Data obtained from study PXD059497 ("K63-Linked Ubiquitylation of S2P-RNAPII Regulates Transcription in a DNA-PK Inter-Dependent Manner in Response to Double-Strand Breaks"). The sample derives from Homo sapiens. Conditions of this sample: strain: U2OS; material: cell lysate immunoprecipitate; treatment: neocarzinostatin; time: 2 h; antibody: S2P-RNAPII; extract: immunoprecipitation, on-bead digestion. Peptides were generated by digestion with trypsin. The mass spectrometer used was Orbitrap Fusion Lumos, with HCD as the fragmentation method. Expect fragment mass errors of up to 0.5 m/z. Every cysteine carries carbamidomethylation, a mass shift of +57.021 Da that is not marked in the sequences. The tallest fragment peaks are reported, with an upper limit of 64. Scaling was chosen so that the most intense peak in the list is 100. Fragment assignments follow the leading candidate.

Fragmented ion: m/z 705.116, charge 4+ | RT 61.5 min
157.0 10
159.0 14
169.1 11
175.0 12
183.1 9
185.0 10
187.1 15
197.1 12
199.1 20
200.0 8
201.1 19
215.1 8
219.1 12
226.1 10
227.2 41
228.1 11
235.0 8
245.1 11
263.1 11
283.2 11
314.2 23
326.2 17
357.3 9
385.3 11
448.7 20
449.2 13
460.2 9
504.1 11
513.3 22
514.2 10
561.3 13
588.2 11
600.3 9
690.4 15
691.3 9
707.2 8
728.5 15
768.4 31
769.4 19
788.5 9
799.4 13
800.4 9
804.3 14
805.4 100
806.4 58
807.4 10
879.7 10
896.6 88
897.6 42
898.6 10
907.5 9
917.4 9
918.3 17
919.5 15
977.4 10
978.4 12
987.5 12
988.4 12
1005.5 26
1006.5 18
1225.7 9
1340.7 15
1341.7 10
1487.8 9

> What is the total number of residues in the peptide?
25 residues in total.

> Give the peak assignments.
513.3: y4+ | 728.5: y6+ | 799.4: y7+ | 896.6: y8+ | 1225.7: y11+ | 1340.7: y12+ | 1487.8: y13+ | 907.5: y16++ | 357.3: b3+ | 561.3: b5+ | 690.4: b6+ | 805.4: b7+ | 918.3: b8+ | 460.2: b8++ | 1005.5: b9+ | 987.5: b9-H2O+ | 691.3: b6+ 13C | 800.4: y7+ 13C | 806.4: b7+ 13C | 897.6: y8+ 13C | 1006.5: b9+ 13C | 1341.7: y12+ 13C

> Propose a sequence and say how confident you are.
1. RVTFGEDLSPEVFDESLPANTPLRK (99%)

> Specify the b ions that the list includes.
b3, b5, b6, b7, b8 and b9.